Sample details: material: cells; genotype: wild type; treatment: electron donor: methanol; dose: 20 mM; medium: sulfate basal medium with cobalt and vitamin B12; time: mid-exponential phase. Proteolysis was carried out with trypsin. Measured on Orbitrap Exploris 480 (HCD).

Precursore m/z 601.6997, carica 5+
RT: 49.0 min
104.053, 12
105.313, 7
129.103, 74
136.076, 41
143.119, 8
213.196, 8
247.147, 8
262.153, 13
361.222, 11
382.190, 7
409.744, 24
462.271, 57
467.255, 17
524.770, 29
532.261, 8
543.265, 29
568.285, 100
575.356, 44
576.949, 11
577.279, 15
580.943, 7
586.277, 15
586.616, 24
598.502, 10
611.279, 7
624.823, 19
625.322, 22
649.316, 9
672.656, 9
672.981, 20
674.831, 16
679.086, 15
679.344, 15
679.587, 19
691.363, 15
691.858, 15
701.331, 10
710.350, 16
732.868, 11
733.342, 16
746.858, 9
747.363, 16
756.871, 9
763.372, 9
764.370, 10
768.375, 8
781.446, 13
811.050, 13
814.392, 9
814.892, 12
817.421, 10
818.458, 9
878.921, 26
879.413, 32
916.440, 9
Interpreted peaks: no assignments
Candidate: unknown
Neutral mass: 3003.462 Da